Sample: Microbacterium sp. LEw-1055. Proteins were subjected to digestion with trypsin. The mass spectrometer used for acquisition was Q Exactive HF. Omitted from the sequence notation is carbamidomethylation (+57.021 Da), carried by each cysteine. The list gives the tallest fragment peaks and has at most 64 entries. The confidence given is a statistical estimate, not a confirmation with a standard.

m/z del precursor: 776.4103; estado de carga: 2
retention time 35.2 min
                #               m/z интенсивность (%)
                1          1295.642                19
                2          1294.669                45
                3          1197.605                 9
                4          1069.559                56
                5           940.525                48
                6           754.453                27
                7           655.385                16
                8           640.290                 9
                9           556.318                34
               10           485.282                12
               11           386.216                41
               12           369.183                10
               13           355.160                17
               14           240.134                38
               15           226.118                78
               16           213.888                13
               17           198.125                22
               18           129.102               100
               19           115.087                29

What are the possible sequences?
EKPQEGEVVAVGPGR (99%)

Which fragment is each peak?
386.22: y4, 485.28: y5, 556.32: y6, 655.39: y7, 754.45: y8, 940.53: y10, 1069.56: y11, 1197.61: y12, 1294.67: y13, 369.18: y4-NH3, 240.13: b2-H2O, 198.13: internal PQ-CO, 226.12: internal PQ, 355.16: internal PQE, 640.29: internal PQEGEV

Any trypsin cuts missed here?
None present.

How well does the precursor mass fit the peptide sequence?
The calculated m/z comes out at 776.4099, for an error of +0.5 ppm.